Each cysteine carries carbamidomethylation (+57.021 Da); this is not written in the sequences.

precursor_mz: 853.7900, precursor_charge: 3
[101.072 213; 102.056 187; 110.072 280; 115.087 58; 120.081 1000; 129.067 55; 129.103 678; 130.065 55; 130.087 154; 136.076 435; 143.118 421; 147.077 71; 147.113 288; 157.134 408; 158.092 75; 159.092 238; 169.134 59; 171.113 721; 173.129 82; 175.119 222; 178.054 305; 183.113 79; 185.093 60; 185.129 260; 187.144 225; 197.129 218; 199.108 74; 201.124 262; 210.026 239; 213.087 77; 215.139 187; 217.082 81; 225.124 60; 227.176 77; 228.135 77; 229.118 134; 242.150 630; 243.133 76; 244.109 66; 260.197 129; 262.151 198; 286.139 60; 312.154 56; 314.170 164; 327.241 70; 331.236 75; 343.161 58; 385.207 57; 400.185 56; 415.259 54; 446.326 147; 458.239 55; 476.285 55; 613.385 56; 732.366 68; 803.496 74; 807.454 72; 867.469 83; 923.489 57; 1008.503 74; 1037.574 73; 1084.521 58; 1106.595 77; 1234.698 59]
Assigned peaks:
ion	m/z
y1+ +K	147.11
y2+ +I	260.20
y3+ +A	331.24
y7+	807.45
y10+ +AID	1106.60
y11+ +K	1234.70
b2+ +VA	171.11
b3+ +A	242.15
b11+	1084.52
y1-H2O+	129.10
y1-NH3+	130.09
a2+	143.12
int. AIE	314.17
int. AAIE	385.21
immonium Q	101.07
immonium E	102.06
immonium F	120.08
Best match: VAAIEALN[Deamidated]DGELQKAIDLFTDAIK
Posterior probability: 75%
Other contenders: VAAIEALNDGELQ[Deamidated]KAIDLFTDAIK [10%]
These differ only in where the modification sits.

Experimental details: Sampled organism(s): Homo sapiens. Conditions of this sample: material: peripheral blood mononuclear cells; treatment: inflammatory stimulation; extract: cytoplasmic protein fraction; method: Q Exactive, shotgun LC-MS/MS. The enzyme used for digestion was trypsin. Fragmented using HCD.